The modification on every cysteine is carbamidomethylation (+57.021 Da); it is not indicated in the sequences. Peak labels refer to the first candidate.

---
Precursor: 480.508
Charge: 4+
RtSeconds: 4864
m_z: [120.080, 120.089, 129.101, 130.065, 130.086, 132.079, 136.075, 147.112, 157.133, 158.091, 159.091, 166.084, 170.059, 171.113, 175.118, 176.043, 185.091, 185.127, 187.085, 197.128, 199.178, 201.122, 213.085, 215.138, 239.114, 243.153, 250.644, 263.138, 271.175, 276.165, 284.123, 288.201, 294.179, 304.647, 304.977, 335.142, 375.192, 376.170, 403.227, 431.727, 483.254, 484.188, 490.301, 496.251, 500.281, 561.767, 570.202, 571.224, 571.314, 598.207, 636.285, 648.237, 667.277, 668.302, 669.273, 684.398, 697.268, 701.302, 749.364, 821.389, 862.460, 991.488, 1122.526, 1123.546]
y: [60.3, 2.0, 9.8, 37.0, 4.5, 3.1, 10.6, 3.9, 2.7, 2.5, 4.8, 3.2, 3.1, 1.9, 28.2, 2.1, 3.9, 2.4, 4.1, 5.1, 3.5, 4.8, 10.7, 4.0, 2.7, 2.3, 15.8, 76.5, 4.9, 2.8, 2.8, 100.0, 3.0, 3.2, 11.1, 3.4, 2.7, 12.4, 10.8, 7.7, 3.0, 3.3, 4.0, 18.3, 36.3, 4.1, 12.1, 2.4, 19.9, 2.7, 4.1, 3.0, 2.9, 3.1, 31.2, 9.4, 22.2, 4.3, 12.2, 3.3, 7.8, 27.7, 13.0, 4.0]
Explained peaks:
m/z 175.118: y1
m/z 288.201: y2
m/z 403.227: y3
m/z 500.281: y4
m/z 250.644: y4²⁺
m/z 571.314: y5
m/z 684.398: y6
m/z 239.114: b2
m/z 376.170: b3
m/z 636.285: b5
m/z 749.364: b6
m/z 375.192: b6²⁺
m/z 862.460: b7
m/z 431.727: b7²⁺
m/z 991.488: b8
m/z 496.251: b8²⁺
m/z 1122.526: b9
m/z 561.767: b9²⁺
m/z 158.091: y1-NH3
m/z 271.175: y2-NH3
m/z 483.254: y4-NH3
m/z 157.133: internal LA-CO
m/z 185.091: internal PD-CO
m/z 185.127: internal LA
m/z 213.085: internal PD
m/z 284.123: internal APD
m/z 136.075: immonium Y
Possible sequences:
  THHPYLLEMLLAPDIR	0.99
Formula: C88H139N23O23S | Monoisotopic mass: 1918.0135 Da | Intensity explained: 51% | Protein match: FMR1-interacting protein NUFIP1 (Nufip1, Q9QXX8) | Protein's organism: Mus musculus | Precursor neutral mass: 1918.003 Da | Order not shown by the fragments: T1-H2, P4-Y5

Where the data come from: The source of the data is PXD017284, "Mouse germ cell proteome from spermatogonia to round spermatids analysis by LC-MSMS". Species sampled: Mus musculus. Sample details: material: male germ cells; fraction: fraction 4. Cleaved with trypsin. How were the spectra acquired? On Q Exactive HF, using HCD.